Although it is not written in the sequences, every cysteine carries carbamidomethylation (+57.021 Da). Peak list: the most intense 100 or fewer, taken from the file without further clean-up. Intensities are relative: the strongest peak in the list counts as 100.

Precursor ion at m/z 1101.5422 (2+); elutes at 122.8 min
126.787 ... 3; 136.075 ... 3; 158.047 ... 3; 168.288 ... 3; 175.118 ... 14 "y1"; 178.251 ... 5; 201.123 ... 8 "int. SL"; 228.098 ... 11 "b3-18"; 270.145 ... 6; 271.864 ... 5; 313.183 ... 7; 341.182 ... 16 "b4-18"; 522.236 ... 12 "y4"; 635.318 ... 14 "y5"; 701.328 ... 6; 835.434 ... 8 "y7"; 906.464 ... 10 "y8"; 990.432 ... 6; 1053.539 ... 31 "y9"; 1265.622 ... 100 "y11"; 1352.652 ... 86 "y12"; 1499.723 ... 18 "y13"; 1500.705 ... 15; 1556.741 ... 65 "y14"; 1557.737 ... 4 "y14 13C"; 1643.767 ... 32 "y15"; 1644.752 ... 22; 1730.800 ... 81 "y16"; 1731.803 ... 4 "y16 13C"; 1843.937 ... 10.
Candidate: ASSLLSSGFSPDFATVITMDR
Reliability: 99%
Chemical formula: C96H152N24O33S; Theoretical neutral mass: 2201.0674 Da; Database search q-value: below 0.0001; Residues the ladder does not order: A1-L5, P11-D12, T15-V16, T18-D20

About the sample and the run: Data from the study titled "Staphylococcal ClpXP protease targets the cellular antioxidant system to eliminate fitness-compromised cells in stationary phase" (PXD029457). Taxon: Staphylococcus aureus. 100 µg protein reduced (DTT), alkylated (iodoacetamide), trypsin digested, C18 cleaned; 500 ng on 50 cm PepMap C18 nanoLC, 155 min gradient; Orbitrap Fusion Lumos DDA, HCD, MS1 120k, MS2 30k. The peptides come from proteins digested with trypsin. Recorded on Orbitrap Fusion Lumos.